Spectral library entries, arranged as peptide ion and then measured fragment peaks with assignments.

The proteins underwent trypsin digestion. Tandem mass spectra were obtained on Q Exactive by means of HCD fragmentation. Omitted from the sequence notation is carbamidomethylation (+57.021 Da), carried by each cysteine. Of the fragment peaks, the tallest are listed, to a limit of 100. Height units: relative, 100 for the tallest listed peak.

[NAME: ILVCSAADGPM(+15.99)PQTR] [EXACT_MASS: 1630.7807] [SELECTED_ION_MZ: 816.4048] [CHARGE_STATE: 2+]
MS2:
moz:101.072; rel:16; annotation:imm(Q)
moz:102.055; rel:9
moz:110.072; rel:7
moz:117.103; rel:8
moz:120.081; rel:6
moz:129.103; rel:22
moz:130.050; rel:41
moz:130.087; rel:7
moz:133.044; rel:9; annotation:imm(C(cam))
moz:136.076; rel:9
moz:147.077; rel:58
moz:147.113; rel:9
moz:171.113; rel:6
moz:175.120; rel:21; annotation:y(1)
moz:178.053; rel:7
moz:199.181; rel:41; annotation:a(2)
moz:200.103; rel:6
moz:201.124; rel:7
moz:215.140; rel:5
moz:227.176; rel:100; annotation:b(2)
moz:230.115; rel:6; annotation:internal-SAA
moz:240.099; rel:8
moz:242.150; rel:7
moz:243.135; rel:11
moz:248.070; rel:9
moz:257.125; rel:5
moz:260.107; rel:22
moz:260.161; rel:12
moz:261.156; rel:34
moz:276.167; rel:7; annotation:y(2)
moz:296.198; rel:12
moz:301.096; rel:8; annotation:internal-CSA-H2O
moz:311.137; rel:9
moz:319.107; rel:11; annotation:internal-CSA
moz:326.242; rel:17; annotation:b(3)
moz:357.177; rel:9
moz:367.238; rel:5
moz:373.190; rel:6; annotation:internal-LVC
moz:374.240; rel:43
moz:387.205; rel:6; annotation:y(3)-NH3
moz:390.146; rel:7; annotation:internal-CSAA
moz:400.170; rel:6
moz:443.254; rel:21
moz:457.265; rel:9
moz:470.261; rel:7
moz:501.278; rel:49; annotation:y(4)
moz:503.280; rel:13
moz:505.169; rel:8
moz:510.229; rel:6
moz:515.280; rel:14
moz:538.322; rel:9
moz:553.302; rel:8
moz:556.334; rel:9
moz:613.359; rel:6
moz:616.361; rel:12
moz:644.773; rel:5; annotation:y(12)-H2O(2+)
moz:653.774; rel:7; annotation:y(12)(2+)
moz:660.344; rel:6
moz:670.369; rel:8
moz:675.361; rel:10
moz:681.362; rel:13
moz:688.375; rel:5
moz:703.312; rel:6; annotation:y(13)(2+)
moz:738.393; rel:27; annotation:y(7)-CH4SO
moz:745.365; rel:21; annotation:y(6)
moz:746.353; rel:8
moz:757.474; rel:16
moz:766.874; rel:6
moz:767.390; rel:15
moz:784.386; rel:10; annotation:y(7)-H2O
moz:798.464; rel:11
moz:802.388; rel:68; annotation:y(7)
moz:807.404; rel:12; annotation:p-H2O(2+)
moz:830.423; rel:5; annotation:b(8)
moz:841.401; rel:6
moz:850.390; rel:11
moz:853.417; rel:17; annotation:y(8)-CH4SO
moz:917.411; rel:38; annotation:y(8)
moz:924.454; rel:17; annotation:y(9)-CH4SO
moz:980.475; rel:9
moz:988.448; rel:33; annotation:y(9)
moz:991.460; rel:14
moz:995.481; rel:15
moz:1037.485; rel:6
moz:1044.466; rel:9
moz:1044.992; rel:12
moz:1059.477; rel:15; annotation:y(10)
moz:1082.537; rel:19
moz:1083.517; rel:8
moz:1101.529; rel:5
moz:1104.552; rel:8
moz:1146.521; rel:33; annotation:y(11)
moz:1224.564; rel:6
moz:1225.480; rel:6
moz:1242.543; rel:23
moz:1289.520; rel:6; annotation:y(12)-NH3
moz:1306.560; rel:29; annotation:y(12)
moz:1307.538; rel:14
moz:1341.607; rel:8
moz:1405.589; rel:13
$$$$
How sure: 99%